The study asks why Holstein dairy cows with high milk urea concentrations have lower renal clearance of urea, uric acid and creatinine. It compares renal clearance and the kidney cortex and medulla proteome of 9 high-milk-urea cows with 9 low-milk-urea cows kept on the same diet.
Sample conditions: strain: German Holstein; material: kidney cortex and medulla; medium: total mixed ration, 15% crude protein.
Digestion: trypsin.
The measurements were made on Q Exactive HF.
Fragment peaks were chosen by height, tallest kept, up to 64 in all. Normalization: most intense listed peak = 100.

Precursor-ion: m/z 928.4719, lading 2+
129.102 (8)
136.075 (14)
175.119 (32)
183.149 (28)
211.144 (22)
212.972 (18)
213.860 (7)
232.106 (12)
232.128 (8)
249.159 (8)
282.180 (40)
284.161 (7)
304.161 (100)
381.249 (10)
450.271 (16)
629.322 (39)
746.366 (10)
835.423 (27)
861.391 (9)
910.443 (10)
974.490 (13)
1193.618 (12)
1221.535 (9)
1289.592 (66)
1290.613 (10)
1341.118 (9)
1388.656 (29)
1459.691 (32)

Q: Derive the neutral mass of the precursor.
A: (m/z − 1.00728) × 2 = 1854.929 Da.

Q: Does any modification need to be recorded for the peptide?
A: None.

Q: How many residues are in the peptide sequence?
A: It contains 17 residues.

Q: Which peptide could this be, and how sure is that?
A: SVPIAVSNNIDEEELAR (secure)

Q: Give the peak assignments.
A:
  175.119 y1
  746.366 y6
  861.391 y7
  974.490 y8
  1289.592 y11
  1388.656 y12
  1459.691 y13
  835.423 y15 2+
  284.161 b3
  450.271 b5-H2O
  282.180 int PIA
  381.249 int VPIA